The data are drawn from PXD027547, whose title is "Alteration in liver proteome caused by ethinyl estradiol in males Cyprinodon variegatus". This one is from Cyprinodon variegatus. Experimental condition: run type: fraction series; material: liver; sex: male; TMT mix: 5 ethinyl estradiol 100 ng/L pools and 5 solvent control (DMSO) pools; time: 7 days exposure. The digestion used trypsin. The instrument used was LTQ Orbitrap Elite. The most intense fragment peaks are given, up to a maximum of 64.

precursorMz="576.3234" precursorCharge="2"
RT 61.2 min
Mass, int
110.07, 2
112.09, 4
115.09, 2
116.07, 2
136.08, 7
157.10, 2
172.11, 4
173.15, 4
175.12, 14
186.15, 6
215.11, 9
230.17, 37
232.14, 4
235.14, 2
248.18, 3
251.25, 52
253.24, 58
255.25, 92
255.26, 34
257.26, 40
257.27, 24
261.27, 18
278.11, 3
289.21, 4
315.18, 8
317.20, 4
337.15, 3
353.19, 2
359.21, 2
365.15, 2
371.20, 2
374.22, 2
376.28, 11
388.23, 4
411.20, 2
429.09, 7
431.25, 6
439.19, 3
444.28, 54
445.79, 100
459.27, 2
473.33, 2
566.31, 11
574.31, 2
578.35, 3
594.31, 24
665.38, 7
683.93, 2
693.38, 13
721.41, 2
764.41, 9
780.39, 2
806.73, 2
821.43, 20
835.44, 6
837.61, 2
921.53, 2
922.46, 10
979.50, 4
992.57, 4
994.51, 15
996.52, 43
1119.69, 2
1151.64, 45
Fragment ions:
1151.64 precursor
230.17 intact tag
594.31 b4
821.43 b7
175.12 y1
693.38 b5
566.31 a4
764.41 b6
215.11 y2-NH3
136.08 Y immonium
665.38 a5
431.25 b3
835.44 y9
388.23 y4
232.14 y2
317.20 b1
112.09 R-NH3 immonium
289.21 a1
374.22 b2
459.27 y5
371.20 y4-NH3
Likeliest peptide: [TMT6plex]-SGGYVAGVGR, secure, 99%
Modified residues: a TMT 6/10/11-plex tag on the N-terminus; Molecular formula: C47[13C]4H83N14[15N]O15; Precursor mass error: +2.2 ppm; Matched intensity: 27%; Cleavages seen: 9 of 9; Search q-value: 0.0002; Observed mass: 1150.632 Da